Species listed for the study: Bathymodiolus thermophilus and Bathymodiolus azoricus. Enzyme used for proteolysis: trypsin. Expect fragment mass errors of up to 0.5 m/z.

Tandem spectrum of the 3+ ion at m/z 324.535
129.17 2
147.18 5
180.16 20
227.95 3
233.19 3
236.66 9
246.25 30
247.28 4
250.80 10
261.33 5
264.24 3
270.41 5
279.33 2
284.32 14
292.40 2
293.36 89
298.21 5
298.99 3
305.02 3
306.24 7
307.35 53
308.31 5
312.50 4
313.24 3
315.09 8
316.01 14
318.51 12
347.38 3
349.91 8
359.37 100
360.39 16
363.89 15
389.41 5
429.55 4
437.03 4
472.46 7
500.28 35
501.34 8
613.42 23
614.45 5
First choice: VRDEIIVK, 0.99
Modified residues: none; Calculated mass: 970.5811 Da; Intensity explained: 65%; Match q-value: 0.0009
Peak labels:
129.17 2 ?
147.18 5 y(1)
180.16 20 y(3)++
227.95 3 ?
233.19 3 ?
236.66 9 y(4)++
246.25 30 y(2)
247.28 4 ?
250.80 10 b(4)++
261.33 5 ?
264.24 3 ?
270.41 5 ?
279.33 2 ?
284.32 14 ?
292.40 2 ?
293.36 89 ?
298.21 5 ?
298.99 3 ?
305.02 3 ?
306.24 7 ?
307.35 53 b(5)++
308.31 5 ?
312.50 4 ?
313.24 3 ?
315.09 8 ?
316.01 14 ?
318.51 12 precursor-H2O+++
347.38 3 ?
349.91 8 y(6)-H2O++
359.37 100 y(3)
360.39 16 y(3) isotope
363.89 15 b(6)++
389.41 5 ?
429.55 4 ?
437.03 4 y(7)++
472.46 7 y(4)
500.28 35 b(4)
501.34 8 b(4) isotope
613.42 23 b(5)
614.45 5 b(5) isotope